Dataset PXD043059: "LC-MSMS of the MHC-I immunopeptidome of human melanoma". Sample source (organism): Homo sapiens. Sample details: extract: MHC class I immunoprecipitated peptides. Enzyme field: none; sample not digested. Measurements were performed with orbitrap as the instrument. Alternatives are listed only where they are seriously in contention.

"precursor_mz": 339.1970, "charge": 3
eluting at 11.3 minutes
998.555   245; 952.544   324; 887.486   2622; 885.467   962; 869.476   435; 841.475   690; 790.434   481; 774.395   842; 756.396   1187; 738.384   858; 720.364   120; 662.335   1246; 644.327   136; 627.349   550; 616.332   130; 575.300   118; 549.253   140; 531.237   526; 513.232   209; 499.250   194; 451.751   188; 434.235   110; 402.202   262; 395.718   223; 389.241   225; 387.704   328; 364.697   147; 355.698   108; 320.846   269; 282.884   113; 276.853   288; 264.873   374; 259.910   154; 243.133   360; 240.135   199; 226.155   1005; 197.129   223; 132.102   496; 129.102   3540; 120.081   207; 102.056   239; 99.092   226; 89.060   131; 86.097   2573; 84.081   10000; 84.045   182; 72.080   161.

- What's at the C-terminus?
  L/I, that is, leucine or isoleucine.

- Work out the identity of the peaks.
  84.081 immonium K-NH3 | 887.486 y8 | 86.097 immonium L/I | 662.335 y6 | 226.155 b2 | 627.349 b6 | 132.102 y1 | 790.434 y7 | 869.476 y8-H2O | 243.133 y2-H2O | 402.202 internal KSGE | 102.056 immonium E | 389.241 y3 | 395.718 y7^2+ | 499.250 internal PKSGE | 84.045 immonium E-H2O | 644.327 y6-H2O | 575.300 y5 | 434.235 b8-NH3^2+

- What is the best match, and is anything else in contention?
  KPKSGEKEI (confidence 0.99)

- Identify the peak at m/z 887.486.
  Peak m/z 887.486 -> y8: the last 8 residues (PKSGEKEI), charge 1+.

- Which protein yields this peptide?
  Formin-1 (FMN1, Q68DA7), residues 1338 to 1346.

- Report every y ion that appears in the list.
  y1, y3, y5, y6, y7 and y8.

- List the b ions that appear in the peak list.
  b2 and b6.